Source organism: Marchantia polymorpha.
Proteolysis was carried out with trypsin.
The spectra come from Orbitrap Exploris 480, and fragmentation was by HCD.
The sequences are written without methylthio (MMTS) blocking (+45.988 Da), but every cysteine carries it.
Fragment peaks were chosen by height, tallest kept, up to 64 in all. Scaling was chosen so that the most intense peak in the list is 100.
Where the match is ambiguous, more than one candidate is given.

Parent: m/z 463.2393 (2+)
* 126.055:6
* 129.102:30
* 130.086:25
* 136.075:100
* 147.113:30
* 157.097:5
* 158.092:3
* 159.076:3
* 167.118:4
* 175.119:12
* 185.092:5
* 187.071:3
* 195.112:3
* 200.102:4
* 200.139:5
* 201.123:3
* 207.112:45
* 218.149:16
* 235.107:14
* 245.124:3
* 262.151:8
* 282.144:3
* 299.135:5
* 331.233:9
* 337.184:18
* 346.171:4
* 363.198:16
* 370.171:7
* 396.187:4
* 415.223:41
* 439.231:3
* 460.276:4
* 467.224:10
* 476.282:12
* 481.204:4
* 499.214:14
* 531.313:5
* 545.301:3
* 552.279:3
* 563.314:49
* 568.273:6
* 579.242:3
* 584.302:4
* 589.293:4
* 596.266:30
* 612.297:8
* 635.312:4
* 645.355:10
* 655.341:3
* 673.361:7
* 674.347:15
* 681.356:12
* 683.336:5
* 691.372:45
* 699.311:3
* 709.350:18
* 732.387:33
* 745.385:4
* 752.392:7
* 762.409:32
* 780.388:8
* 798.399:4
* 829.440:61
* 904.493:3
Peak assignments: 136.075 immonium Y; 563.314 y5; 207.112 a2; 691.372 y6; 762.409 y7; 337.184 y6-H2O++; 363.198 y3; 674.347 y6-NH3; 235.107 b2; 175.119 y1; 476.282 y4; 262.151 y2; 673.361 y6-H2O; 745.385 y7-NH3; 200.102 internal AQ; 346.171 y3-NH3; 245.124 y2-NH3; 158.092 y1-NH3; 201.123 internal SL; 545.301 y5-H2O
Possible peptides:
1. YAQSLTSR, probability 99%
Modifications: none; Calculated mass: 924.4665 Da; Precursor error: -2.6 ppm; Explained intensity: 46%; Cleavages seen: 7 of 7; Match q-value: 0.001; Measured neutral mass: 924.464 Da; Stretches of unproven order: none